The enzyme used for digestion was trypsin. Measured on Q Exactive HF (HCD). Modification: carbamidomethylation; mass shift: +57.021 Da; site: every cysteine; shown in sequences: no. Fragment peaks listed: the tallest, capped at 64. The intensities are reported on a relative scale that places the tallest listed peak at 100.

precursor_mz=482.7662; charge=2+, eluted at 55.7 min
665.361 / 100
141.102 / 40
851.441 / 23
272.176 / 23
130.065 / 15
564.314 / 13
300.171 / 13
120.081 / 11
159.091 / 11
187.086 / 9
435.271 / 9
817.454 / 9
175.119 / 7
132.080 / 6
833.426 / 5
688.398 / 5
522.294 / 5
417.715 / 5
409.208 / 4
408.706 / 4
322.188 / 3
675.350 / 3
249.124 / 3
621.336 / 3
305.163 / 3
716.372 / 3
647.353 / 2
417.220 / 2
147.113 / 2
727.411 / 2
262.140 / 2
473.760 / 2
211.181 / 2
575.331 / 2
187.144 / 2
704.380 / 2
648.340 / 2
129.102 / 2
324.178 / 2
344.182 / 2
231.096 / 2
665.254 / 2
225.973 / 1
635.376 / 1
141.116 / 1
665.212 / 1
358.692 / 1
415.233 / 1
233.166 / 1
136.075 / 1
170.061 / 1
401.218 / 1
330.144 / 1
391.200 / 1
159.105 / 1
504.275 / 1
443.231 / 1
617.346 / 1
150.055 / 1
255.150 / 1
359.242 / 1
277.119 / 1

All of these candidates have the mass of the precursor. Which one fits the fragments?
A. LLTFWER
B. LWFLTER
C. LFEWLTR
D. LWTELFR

D.

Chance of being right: 99%
Peak identities: 175.119: y1; 322.188: y2; 435.271: y3; 564.314: y4; 665.361: y5; 851.441: y6; 300.171: b2; 401.218: b3; 305.163: y2-NH3; 647.353: y5-H2O; 648.340: y5-NH3; 324.178: y5-H2O++; 833.426: y6-H2O; 417.220: y6-H2O++; 417.715: y6-NH3++; 272.176: a2; 473.760: parent-H2O++; 231.096: internal TE; 344.182: internal TEL; 120.081: imm(F); 159.091: imm(W)